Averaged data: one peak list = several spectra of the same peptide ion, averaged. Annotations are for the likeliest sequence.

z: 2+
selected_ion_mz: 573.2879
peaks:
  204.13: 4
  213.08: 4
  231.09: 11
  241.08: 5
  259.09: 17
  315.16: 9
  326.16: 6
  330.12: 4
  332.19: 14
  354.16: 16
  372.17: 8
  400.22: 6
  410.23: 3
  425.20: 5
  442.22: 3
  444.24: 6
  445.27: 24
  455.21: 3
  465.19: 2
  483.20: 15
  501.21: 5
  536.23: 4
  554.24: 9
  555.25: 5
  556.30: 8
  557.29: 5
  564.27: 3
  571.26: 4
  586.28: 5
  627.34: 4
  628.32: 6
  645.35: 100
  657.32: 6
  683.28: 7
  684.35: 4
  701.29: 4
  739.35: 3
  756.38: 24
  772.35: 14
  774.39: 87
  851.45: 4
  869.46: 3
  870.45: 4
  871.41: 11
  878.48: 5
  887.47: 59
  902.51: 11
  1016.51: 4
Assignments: 204.13 -> y2 +GK; 332.19 -> y3 +Q; 445.27 -> y4 +L; 645.35 -> y6 +AE; 774.39 -> y7 +E; 887.47 -> y8 +L; 444.24 -> y8++; 1016.51 -> y9 +E; 259.09 -> b2 +EE; 372.17 -> b3 +L; 501.21 -> b4 +E; 701.29 -> b6 +AE; 315.16 -> y3-NH3; 556.30 -> y5-H2O; 557.29 -> y5-NH3; 627.34 -> y6-H2O; 628.32 -> y6-NH3; 756.38 -> y7-H2O; 869.46 -> y8-H2O; 870.45 -> y8-NH3; 241.08 -> b2-H2O; 354.16 -> b3-H2O; 483.20 -> b4-H2O; 554.24 -> b5-H2O; 683.28 -> b6-H2O; 231.09 -> a2; 564.27 -> precursor-H2O++; 330.12 -> internal EAE; 442.22 -> internal AELQ
Peptide: EELEAELQGK
Chance of being right: 99%
Share of listed intensity explained: 82%

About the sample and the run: Material from Zea mays was analysed. Frag. method: CID.